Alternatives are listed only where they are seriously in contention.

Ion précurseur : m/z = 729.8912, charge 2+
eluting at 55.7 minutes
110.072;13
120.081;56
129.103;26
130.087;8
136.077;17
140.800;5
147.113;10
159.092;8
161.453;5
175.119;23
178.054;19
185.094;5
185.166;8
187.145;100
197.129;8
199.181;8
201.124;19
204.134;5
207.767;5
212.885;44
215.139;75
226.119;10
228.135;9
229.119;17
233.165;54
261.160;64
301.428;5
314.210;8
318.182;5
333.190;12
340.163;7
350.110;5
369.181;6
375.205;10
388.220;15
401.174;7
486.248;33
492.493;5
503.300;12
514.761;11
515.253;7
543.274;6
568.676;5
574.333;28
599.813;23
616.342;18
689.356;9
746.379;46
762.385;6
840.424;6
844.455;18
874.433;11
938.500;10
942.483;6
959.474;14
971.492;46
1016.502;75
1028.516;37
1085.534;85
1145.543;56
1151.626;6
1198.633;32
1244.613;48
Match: FLLGGPQGDAGLTGR
Match probability: 99%
Modifications: none | Formula: C64H103N19O20 | Theoretical neutral mass: 1457.7627 Da | Error: +3.5 ppm | Explained intensity: 58% | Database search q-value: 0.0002 | Protein: S-adenosylmethionine synthase (mat2al, Q1RLT0) | Protein positions: 245-259 | Observed mass: 1457.768 Da | Stretches of unproven order: F1-L2, G11-L12, T13-G14
Fragment matches: 175.12 y1, 333.19 y3, 503.30 y5, 574.33 y6, 689.36 y7, 746.38 y8, 874.43 y9, 971.49 y10, 486.25 y10++, 1028.52 y11, 514.76 y11++, 1085.53 y12, 543.27 y12++, 1198.63 y13, 599.81 y13++, 261.16 b2, 233.17 a2, 187.15 LT-CO internal, 197.13 LT-H2O internal, 215.14 LT internal, 226.12 PQ internal, 228.14 LGG internal, 340.16 GGPQ internal, 120.08 immonium F

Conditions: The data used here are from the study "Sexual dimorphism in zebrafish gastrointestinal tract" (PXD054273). The sample under study is from Danio rerio. GI tract homogenized in 1% SDS with sonication; proteins run ~2 cm into 12% SDS-PAGE, in-gel reduction, alkylation and trypsin digestion; peptides extracted with formic acid/acetonitrile; label-free LC-MS/MS on Q Exactive HF. The digest was prepared with trypsin. Spectra were recorded on Q Exactive HF using HCD fragmentation.